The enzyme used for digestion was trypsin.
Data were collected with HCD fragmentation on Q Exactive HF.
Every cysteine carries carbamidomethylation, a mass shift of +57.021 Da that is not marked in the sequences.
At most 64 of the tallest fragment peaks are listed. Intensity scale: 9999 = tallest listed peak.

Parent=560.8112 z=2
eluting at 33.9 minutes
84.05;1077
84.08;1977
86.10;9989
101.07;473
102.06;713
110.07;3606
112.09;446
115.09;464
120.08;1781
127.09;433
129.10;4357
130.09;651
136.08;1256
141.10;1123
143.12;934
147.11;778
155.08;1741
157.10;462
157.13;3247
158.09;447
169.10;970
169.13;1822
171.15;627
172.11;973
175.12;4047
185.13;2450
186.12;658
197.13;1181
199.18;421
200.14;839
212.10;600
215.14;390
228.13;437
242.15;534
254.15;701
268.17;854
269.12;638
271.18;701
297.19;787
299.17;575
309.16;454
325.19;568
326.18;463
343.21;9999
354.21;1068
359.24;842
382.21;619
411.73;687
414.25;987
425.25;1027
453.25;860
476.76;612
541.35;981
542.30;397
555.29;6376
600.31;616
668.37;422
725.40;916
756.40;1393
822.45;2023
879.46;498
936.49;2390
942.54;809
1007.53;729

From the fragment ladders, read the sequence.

A precursor at m/z 560.8112 with charge 2+ means a neutral mass of 1119.608 Da.

y series (read from the C-terminus; start 19.018, water plus a proton):
y1 175.12: +156.10 = R
y3 343.21: +168.09 = a gap that could be A + P
y5 555.29: +212.08 = a gap that could be D + P
y6 668.37: +113.08 = L/I
y7 725.40: +57.03 = G
y8 822.45: +97.05 = P
y? 936.49: +114.04 = maybe N, or G + G
y? 1007.53: +71.04 = A
Last y -> MH+ (whole peptide): 113.09 = L/I

Reading the b ions from the N-terminus, with a proton (1.007) as the start:
b2 185.13: +184.12 = a gap that could be A + L/I
b3 242.15: +57.02 = G
b4 299.17: +57.02 = G
b6 453.25: +154.08 = a gap that could be G + P

Combined: LAGGPGL{212.08}{168.09}R. These steps give only the mass of each gap. Read L as L or I.

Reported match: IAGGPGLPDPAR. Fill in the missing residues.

Gap 212.08 -> PD (212.080)
Gap 168.09 -> PA (168.090)
The whole peptide comes to 1119.604 Da, against 1119.608 measured.

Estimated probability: 99%
Annotation:
y3	343.21
imm(L/I)	86.10
y5	555.29
y1	175.12
a2	157.13
b2	185.13
y10	936.49
y8	822.45
int(GP)	155.08
int(PA-CO)	141.10
a6	425.25
int(PA)	169.10
y7	725.40
b6	453.25
int(PGL)	268.17
y11	1007.53
a4	271.18
y8²⁺	411.73
int(GGPG)	269.12
int(GGP)	212.10
b4	299.17
b3	242.15
y3-NH3	326.18
y1-NH3	158.09
imm(R-NH3)	112.09
int(GP-CO)	127.09
y6	668.37